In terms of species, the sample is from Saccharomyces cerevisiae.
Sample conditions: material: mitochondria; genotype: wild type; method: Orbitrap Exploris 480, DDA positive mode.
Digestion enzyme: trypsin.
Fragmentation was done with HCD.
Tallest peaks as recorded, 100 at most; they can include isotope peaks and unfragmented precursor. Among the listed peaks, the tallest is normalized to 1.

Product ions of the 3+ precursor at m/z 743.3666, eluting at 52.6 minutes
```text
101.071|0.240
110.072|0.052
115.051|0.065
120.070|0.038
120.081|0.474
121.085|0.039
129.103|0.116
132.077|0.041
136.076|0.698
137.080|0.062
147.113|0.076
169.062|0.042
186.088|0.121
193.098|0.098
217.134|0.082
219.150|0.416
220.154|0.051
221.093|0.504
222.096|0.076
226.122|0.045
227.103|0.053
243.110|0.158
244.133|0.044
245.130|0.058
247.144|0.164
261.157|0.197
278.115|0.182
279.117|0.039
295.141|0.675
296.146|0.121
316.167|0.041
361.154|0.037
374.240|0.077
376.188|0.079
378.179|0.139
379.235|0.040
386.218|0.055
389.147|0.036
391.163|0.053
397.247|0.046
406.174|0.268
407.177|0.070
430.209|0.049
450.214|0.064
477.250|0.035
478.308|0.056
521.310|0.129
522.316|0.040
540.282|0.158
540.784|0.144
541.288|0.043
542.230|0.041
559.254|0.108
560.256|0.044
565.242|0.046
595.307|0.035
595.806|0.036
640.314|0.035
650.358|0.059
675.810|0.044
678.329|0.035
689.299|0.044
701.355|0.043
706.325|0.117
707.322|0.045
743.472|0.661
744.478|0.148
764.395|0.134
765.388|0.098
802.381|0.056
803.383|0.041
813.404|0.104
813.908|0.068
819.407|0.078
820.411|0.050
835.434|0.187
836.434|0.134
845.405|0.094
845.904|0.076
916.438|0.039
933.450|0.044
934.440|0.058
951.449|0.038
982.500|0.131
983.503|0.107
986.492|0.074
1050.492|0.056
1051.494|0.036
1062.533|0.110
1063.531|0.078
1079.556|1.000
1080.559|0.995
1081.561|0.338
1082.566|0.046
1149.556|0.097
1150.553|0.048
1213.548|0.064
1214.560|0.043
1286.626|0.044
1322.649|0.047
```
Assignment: none found
Neutral mass: 2227.078 Da